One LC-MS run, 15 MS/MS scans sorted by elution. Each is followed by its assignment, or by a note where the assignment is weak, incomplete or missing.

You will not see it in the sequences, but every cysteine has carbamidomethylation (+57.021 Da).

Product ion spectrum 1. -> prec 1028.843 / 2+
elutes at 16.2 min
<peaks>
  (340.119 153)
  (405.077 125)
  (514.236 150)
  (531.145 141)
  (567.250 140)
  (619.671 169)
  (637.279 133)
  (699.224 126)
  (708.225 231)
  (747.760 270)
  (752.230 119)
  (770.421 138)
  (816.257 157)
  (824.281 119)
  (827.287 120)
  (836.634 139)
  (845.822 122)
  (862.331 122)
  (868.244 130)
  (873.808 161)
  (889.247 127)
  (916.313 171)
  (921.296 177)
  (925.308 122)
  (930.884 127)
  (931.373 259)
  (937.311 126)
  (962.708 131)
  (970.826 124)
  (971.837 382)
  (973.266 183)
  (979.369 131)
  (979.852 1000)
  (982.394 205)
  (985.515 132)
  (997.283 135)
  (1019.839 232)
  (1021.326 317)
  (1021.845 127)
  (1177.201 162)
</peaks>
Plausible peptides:
- (-17.03)-QDNQNDDS(+79.97)EEHDDGGYR: 60%
Fragment assignments: 567.250 [y5]; 979.852 [parent-98^2]; 1019.839 [parent-18^2]

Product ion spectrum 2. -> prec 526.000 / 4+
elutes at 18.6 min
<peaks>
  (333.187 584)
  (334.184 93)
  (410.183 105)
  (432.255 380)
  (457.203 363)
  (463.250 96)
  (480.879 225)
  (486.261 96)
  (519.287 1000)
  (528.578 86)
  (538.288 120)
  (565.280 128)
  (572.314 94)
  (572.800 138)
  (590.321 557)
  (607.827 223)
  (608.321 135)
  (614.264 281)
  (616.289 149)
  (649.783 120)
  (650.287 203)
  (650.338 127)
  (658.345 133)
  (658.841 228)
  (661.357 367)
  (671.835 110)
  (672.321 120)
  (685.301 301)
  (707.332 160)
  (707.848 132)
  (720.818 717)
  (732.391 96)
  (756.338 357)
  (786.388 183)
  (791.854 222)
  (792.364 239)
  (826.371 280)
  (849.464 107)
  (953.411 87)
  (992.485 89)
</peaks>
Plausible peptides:
- RTS(+79.97)LGTEQHHAAAAASVASR: 55%
- RTSLGT(+79.97)EQHHAAAAASVASR: 25%
- RT(+79.97)SLGTEQHHAAAAASVASR: 20%
Localization is not certain.
Fragment assignments (best match): 333.187 [y3]; 432.255 [y4]; 457.203 [b12^3]; 480.879 [b13^3]; 519.287 [y5]; 565.280 [b10-98^2]; 572.314 [y6-18]; 590.321 [y6]; 614.264 [b10^2]; 649.783 [b11^2]; 661.357 [y7]; 671.835 [b13-98^2]; 685.301 [b12^2]; 720.818 [b13^2]; 732.391 [y8]; 756.338 [b14^2]; 786.388 [b16-98^2]; 791.854 [b15^2]; 826.371 [b16-18^2]; 953.411 [b8]; 992.485 [b9-98]

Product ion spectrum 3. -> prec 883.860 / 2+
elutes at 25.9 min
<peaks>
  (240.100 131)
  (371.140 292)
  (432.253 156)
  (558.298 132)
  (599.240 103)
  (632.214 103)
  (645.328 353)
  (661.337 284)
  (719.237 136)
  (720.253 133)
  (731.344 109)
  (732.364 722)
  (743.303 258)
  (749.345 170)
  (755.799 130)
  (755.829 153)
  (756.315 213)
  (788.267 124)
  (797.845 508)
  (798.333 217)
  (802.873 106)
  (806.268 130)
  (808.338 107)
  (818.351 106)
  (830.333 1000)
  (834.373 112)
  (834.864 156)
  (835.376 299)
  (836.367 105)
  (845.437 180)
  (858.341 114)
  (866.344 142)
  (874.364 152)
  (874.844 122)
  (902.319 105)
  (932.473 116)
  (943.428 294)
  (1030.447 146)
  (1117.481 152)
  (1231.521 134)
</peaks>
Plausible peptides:
- EQM(+15.99)MNSSISSGS(+79.97)GSLR: 80%
- EQMM(+15.99)NSSISS(+79.97)GSGSLR: 10%
- EQM(+15.99)MNSSISSGSGS(+79.97)LR: 5%
Localization is not certain.
Fragment assignments (best match): 432.253 [y4]; 558.298 [y6-98]; 632.214 [b5-18]; 645.328 [y7-98]; 719.237 [b6-18]; 732.364 [y8-98]; 743.303 [y7]; 806.268 [b7-18]; 830.333 [y8]; 834.864 [parent-98^2]; 845.437 [y9-98]; 874.844 [parent-18^2]; 932.473 [y10-98]; 1030.447 [y10]; 1117.481 [y11]; 1231.521 [y12]

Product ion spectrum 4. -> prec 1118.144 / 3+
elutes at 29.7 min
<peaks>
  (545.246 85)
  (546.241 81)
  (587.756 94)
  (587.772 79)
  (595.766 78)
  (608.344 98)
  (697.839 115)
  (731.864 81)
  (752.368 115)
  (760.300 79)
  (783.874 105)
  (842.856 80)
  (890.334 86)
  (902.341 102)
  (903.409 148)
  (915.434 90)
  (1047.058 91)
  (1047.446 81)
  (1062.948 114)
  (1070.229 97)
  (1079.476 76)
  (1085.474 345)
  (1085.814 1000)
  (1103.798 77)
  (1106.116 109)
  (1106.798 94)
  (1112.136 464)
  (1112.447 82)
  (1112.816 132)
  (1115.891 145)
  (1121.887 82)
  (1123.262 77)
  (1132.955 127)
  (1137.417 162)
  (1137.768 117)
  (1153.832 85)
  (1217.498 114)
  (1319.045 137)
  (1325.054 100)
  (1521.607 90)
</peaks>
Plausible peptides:
- RRPGAS(+79.97)PTGETPTIEEGEEDEDEASEAEGAR: 50%
Fragment assignments: 545.246 [b10^2]; 595.766 [b11^2]; 760.300 [y14-17^2]; 903.409 [b8]; 1085.474 [parent-98^3]; 1085.814 [parent-98^3+i]; 1112.136 [parent-18^3]; 1112.447 [parent-17^3]; 1217.498 [b22^2]

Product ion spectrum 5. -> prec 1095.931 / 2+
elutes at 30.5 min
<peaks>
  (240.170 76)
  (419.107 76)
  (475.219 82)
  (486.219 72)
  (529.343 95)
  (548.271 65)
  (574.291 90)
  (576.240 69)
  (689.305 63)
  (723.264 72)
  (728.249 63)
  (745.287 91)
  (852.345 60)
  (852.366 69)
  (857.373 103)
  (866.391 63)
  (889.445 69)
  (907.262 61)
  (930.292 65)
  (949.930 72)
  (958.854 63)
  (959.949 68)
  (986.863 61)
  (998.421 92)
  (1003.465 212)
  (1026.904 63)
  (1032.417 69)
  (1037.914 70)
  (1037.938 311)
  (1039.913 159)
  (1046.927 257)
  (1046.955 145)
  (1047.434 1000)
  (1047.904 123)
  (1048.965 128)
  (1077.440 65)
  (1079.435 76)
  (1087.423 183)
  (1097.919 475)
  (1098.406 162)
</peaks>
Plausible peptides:
- KTSSDDES(+79.97)EEDEDDLLQR: 20%
- KTSS(+79.97)DDESEEDEDDLLQR: 20%
- KTS(+79.97)SDDESEEDEDDLLQR: 15%
- KT(+79.97)SSDDESEEDEDDLLQR: 5%
Localization is not certain.
Fragment assignments (best match): 529.343 [y4]; 745.287 [b7-18]; 930.292 [b8]; 1003.465 [y8]; 1046.955 [parent-98^2]; 1087.423 [parent-17^2]

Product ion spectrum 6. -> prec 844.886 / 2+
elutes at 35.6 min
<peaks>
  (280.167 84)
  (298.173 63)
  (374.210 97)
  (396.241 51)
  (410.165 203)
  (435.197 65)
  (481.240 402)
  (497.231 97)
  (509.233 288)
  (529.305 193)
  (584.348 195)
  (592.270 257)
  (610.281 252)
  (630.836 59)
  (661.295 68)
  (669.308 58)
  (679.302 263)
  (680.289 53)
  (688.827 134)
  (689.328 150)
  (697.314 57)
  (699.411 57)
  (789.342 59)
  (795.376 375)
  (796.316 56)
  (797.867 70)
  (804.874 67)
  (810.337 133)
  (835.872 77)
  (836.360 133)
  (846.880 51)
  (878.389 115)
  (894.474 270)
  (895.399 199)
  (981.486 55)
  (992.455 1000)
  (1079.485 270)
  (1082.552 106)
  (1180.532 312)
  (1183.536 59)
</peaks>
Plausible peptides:
- (-17.03)-QNSPVTSPGSS(+79.97)PLAQR: 90%
- (-17.03)-QNSPVTSPGS(+79.97)SPLAQR: 10%
Localization is not certain.
Molecular formula: C67H110N21O28P
Matched intensity: 74%
Fragment assignments (best match): 280.167 [int. PVT-18]; 298.173 [int. PVT]; 374.210 [y3]; 410.165 [b4]; 481.240 [a5]; 509.233 [b5]; 584.348 [y5]; 592.270 [b6-18]; 610.281 [b6]; 679.302 [b7-18]; 680.289 [b7-17]; 688.827 [y13^2]; 689.328 [y13^2+i]; 697.314 [b7]; 835.872 [parent-18^2]; 836.360 [parent-17^2]; 894.474 [y9-98]; 895.399 [y8]; 992.455 [y9]; 1079.485 [y10]; 1082.552 [y11-98]; 1180.532 [y11]

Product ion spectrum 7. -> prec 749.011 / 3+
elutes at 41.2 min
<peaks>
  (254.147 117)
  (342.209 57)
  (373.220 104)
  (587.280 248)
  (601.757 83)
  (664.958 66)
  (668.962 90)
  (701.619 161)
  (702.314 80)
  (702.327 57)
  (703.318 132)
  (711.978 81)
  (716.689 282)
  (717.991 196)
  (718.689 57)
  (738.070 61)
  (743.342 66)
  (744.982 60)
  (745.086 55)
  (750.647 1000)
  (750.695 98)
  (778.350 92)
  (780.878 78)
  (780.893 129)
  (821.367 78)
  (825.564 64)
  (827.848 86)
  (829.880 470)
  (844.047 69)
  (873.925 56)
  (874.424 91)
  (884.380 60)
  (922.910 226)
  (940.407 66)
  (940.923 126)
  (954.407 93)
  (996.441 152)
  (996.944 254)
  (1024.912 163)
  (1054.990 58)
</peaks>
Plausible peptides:
- GPVFGEPSAPPHTSGVS(+79.97)LGESR: 40%
- GPVFGEPSAPPHTSGVSLGES(+79.97)R: 15%
Localization is not certain.
Fragment assignments (best match): 254.147 [b3]; 587.280 [b6]; 702.314 [y13^2]; 743.342 [parent-17^3]; 780.893 [y16-98^2]; 821.367 [y16-17^2]; 829.880 [y16^2]; 873.925 [y18-98^2]; 874.424 [y18-98^2+i]; 884.380 [y8]; 922.910 [y18^2]; 996.441 [y19^2]; 996.944 [y19^2+i]

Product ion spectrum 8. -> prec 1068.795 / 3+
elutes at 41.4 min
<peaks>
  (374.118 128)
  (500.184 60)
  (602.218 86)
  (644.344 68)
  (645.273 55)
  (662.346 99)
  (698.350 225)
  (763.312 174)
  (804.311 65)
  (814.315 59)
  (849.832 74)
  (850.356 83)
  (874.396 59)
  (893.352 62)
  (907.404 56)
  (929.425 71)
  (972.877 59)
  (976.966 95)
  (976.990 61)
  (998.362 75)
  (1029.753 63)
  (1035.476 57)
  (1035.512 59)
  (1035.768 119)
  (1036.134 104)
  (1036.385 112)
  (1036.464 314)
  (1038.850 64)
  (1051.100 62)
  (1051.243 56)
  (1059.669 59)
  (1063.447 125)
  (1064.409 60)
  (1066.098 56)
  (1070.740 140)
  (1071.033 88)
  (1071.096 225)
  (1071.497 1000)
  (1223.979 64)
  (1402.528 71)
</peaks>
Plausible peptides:
- KASS(+79.97)DMSASAGYEEISDPDMEEKPSLPPR: 15%
- KASSDMS(+79.97)ASAGYEEISDPDMEEKPSLPPR: 15%
- KAS(+79.97)SDMSASAGYEEISDPDMEEKPSLPPR: 15%
- KASSDMSAS(+79.97)AGYEEISDPDMEEKPSLPPR: 5%
Localization is not certain.
Fragment assignments (best match): 500.184 [b10-17^2]; 698.350 [y12^2]; 804.311 [b15^2]; 998.362 [b10-18]; 1036.134 [parent-98^3]; 1036.464 [parent-98^3+i]

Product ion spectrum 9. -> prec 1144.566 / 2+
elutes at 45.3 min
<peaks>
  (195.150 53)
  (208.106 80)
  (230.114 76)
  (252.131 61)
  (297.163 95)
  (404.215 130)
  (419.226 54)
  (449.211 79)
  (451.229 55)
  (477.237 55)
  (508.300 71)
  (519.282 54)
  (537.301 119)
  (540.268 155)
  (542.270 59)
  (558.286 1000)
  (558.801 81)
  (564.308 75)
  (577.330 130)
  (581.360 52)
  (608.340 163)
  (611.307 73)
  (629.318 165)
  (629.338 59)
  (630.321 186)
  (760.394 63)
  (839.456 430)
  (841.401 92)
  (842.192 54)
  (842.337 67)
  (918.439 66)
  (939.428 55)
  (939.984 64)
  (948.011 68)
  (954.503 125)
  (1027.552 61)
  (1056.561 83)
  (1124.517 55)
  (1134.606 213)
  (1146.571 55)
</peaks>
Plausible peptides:
- GPAAPLTPGPQS(+79.97)PPTPLAPGQEK: 85%
Molecular formula: C99H159N26O34P
Matched intensity: 60%
Fragment assignments: 208.106 [b3-18]; 252.131 [int. PGP]; 404.215 [y3]; 540.268 [y5-18]; 558.286 [y5]; 558.801 [y11-18^2]; 564.308 [int. PLAPGQ]; 577.330 [int. PPTPLA]; 608.340 [b7]; 611.307 [y6-18]; 629.318 [y6]; 839.456 [y8]; 1056.561 [b12-98]; 1134.606 [y11]

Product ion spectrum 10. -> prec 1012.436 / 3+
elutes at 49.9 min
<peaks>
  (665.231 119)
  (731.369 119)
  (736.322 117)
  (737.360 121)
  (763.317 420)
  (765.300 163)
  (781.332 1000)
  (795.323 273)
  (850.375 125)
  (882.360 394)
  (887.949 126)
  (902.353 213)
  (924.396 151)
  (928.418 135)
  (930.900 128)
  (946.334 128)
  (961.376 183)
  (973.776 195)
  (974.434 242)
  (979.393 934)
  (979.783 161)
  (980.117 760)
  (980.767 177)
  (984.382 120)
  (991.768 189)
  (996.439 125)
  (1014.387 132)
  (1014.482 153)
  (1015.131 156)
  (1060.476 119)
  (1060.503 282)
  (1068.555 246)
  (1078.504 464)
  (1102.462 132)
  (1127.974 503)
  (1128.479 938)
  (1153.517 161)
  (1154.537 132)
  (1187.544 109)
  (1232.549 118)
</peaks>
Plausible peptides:
- TSTYDNVPSLPGS(+79.97)PGEEASALSSQACDSK: 50%
- TSTYDNVPSLPGSPGEEAS(+79.97)ALSSQACDSK: 5%
Localization is not certain.
Fragment assignments (best match): 665.231 [b6-17]; 763.317 [b7-18]; 781.332 [b7]; 795.323 [y7]; 882.360 [y8]; 902.353 [y17^2]; 979.393 [y19^2]; 1078.504 [b10]; 1127.974 [y22^2]; 1128.479 [y22^2+i]; 1153.517 [y11]

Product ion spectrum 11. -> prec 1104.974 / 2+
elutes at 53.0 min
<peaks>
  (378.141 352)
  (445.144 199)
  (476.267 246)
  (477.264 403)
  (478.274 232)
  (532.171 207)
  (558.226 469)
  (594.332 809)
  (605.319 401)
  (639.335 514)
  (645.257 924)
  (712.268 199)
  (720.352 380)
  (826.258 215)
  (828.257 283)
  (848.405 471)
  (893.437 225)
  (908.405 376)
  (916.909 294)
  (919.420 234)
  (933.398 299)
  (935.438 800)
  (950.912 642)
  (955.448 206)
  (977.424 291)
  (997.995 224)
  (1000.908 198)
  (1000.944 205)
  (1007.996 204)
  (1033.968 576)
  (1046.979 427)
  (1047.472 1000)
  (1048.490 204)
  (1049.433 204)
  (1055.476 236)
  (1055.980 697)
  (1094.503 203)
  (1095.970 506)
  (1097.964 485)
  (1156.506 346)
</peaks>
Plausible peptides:
- LPS(+79.97)PTS(+79.97)PFSSLSQDQAATSK: 25%
- LPS(+79.97)PTSPFSS(+79.97)LSQDQAATSK: 20%
- LPS(+79.97)PTSPFS(+79.97)SLSQDQAATSK: 15%
- LPS(+79.97)PT(+79.97)SPFSSLSQDQAATSK: 15%
Localization is not certain.
Fragment assignments (best match): 378.141 [b3]; 477.264 [y5]; 558.226 [b5-18]; 605.319 [y6]; 645.257 [b6-98]; 720.352 [y7]; 848.405 [y8]; 935.438 [y9]; 950.912 [y18-98^2]; 1055.980 [parent-98^2]; 1095.970 [parent-18^2]

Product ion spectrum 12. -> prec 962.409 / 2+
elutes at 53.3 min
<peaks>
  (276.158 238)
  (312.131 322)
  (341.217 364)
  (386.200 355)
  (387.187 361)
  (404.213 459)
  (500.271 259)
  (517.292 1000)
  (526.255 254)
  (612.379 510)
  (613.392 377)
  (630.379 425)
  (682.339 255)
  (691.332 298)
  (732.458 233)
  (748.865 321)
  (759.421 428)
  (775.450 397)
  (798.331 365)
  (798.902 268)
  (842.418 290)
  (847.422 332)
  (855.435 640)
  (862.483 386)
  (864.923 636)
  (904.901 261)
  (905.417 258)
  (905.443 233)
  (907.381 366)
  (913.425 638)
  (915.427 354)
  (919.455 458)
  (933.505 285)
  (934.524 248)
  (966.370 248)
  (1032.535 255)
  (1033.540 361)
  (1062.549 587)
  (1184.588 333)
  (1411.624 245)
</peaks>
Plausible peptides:
- LTNS(+79.97)QTS(+79.97)LCEILQEK: 65%
- LTNS(+79.97)QT(+79.97)SLCEILQEK: 15%
- LT(+79.97)NSQTS(+79.97)LCEILQEK: 10%
Localization is not certain.
Fragment assignments (best match): 276.158 [y2]; 386.200 [y3-18]; 387.187 [y3-17]; 404.213 [y3]; 500.271 [y4-17]; 517.292 [y4]; 526.255 [b5-98]; 630.379 [y5]; 759.421 [y6]; 798.331 [y12^2]; 907.381 [b8-98]; 913.425 [parent-98^2]; 919.455 [y7]; 1032.535 [y8]; 1411.624 [y11-17]

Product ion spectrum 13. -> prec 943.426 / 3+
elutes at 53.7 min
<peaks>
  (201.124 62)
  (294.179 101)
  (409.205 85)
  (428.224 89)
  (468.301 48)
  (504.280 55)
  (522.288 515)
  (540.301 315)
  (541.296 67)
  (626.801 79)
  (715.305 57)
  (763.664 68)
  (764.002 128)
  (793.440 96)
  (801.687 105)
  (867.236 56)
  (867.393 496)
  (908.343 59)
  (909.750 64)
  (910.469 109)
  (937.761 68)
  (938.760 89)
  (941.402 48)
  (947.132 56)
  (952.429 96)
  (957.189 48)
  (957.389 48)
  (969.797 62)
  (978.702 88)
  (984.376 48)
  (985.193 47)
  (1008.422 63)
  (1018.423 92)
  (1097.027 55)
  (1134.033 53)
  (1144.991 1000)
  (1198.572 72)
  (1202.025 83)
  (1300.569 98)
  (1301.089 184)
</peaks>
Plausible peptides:
- DLPTIPGVTS(+79.97)PSSDEPPMEASQSHLR: 25%
- DLPTIPGVTSPSS(+79.97)DEPPMEASQSHLR: 10%
- DLPTIPGVTSPSSDEPPMEASQS(+79.97)HLR: 5%
- DLPTIPGVTSPS(+79.97)SDEPPMEASQSHLR: 5%
Localization is not certain.
Fragment assignments (best match): 201.124 [a2]; 409.205 [b4-18]; 522.288 [b5-18]; 540.301 [b5]; 626.801 [y11^2]; 793.440 [b8]; 867.393 [y24^3]; 937.761 [parent-17^3]; 1018.423 [y18^2]; 1144.991 [y21^2]; 1300.569 [y24^2]

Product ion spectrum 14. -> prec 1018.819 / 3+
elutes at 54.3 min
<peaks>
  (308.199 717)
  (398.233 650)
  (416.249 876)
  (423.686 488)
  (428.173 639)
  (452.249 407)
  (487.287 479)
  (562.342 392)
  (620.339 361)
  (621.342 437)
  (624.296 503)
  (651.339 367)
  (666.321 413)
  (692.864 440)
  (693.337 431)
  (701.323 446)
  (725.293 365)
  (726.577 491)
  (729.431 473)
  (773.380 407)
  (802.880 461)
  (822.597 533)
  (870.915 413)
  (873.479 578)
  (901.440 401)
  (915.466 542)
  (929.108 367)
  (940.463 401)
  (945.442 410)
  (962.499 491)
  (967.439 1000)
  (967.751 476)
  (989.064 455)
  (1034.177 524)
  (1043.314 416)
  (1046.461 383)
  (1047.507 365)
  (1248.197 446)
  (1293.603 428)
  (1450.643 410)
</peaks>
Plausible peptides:
- GSPPLPAGPVPSQDITLS(+79.97)SEEEAEVAAPTK: 30%
- GSPPLPAGPVPSQDITLSS(+79.97)EEEAEVAAPTK: 25%
Localization is not certain.
Fragment assignments (best match): 416.249 [y4]; 428.173 [int. PSQD]; 452.249 [b5]; 487.287 [y5]; 620.339 [b7]; 624.296 [int. PVPSQD]; 873.479 [b10]; 1293.603 [y25-17^2]

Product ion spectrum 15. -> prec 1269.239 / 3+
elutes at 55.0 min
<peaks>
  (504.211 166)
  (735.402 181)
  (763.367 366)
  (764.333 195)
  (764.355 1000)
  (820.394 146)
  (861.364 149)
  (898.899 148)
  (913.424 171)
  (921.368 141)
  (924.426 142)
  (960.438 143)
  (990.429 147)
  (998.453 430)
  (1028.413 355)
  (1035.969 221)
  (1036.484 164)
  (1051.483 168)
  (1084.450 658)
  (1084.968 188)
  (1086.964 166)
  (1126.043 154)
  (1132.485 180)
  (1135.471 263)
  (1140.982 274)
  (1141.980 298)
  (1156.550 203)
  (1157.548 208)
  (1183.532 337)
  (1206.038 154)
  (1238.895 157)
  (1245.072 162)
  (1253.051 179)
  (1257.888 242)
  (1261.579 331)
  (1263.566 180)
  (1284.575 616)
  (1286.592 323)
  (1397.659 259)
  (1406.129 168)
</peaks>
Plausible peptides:
- S(+79.97)TSTPNVHMVSTTAPM(+15.99)DSNLIQLTGQSFSTDAAGSR: 30%
- STST(+79.97)PNVHMVSTTAPM(+15.99)DSNLIQLTGQSFSTDAAGSR: 25%
- STS(+79.97)TPNVHMVSTTAPM(+15.99)DSNLIQLTGQSFSTDAAGSR: 15%
- ST(+79.97)STPNVHMVSTTAPM(+15.99)DSNLIQLTGQSFSTDAAGSR: 5%
Localization is not certain.
Fragment assignments (best match): 763.367 [y15^2]; 764.355 [y8]; 861.364 [b16-17^2]; 998.453 [y10]; 1036.484 [b10-98]; 1084.450 [b20^2]; 1132.485 [b21-17^2]; 1140.982 [b21^2]; 1156.550 [y22^2]; 1183.532 [y12]; 1253.051 [b23-17^2]; 1261.579 [b23^2]; 1263.566 [parent-17^3]; 1284.575 [y13]; 1397.659 [y14]

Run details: The sample was sourced from Homo sapiens. Digestion was done with trypsin. The instrument was autoflex.